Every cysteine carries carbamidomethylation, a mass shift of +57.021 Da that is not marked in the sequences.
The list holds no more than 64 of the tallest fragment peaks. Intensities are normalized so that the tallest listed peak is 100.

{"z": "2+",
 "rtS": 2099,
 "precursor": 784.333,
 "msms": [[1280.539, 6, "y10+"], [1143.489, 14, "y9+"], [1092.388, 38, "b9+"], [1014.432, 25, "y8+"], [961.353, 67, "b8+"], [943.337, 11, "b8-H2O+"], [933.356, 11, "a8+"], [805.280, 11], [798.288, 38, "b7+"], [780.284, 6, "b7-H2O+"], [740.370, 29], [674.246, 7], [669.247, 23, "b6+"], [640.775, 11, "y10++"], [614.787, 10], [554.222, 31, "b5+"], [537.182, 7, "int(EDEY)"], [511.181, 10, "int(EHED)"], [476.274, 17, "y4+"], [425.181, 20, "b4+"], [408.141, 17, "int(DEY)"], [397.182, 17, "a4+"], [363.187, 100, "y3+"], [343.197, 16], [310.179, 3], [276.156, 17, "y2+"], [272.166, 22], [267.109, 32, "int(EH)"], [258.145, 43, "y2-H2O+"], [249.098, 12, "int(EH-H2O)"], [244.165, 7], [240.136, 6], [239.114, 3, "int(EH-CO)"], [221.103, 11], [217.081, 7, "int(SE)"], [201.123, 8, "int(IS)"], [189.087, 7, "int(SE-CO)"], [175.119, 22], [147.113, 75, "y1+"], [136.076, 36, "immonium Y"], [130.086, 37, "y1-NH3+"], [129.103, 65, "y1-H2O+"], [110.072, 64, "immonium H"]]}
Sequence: GTEHEDEYMISEK
Estimated probability: 0.99
Not ruled out: none close
Mods: none
Explained intensity: 86%
Backbone bonds with an ion: 10 of 12
Protein's organism: Arabidopsis thaliana
Order taken from the database: G1-E3

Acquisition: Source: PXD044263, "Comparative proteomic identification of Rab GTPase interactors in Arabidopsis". Organism of origin: Arabidopsis thaliana. The study sought candidate interactors of post-Golgi Rab GTPases in Arabidopsis roots. GFP-tagged RAB-A5c, RAB-A2a and RAB-G3f were pulled down with anti-GFP beads from crosslinked microsomes, with untagged wild-type Col-0 plants as control, about three replicates per line. Interactor lists were ranked by comparing the proteomes. Conditions of this sample: strain: Col-0; material: roots; treatment: naphthyl acetic acid; dose: 5 µM; time: 3 days after treatment (17 days growth); medium: 0.3x Murashige and Skoog, 1% sucrose, liquid; extract: anti-GFP co-immunoprecipitation of crosslinked microsomes. Proteolysis: trypsin. MS/MS acquired on Q Exactive.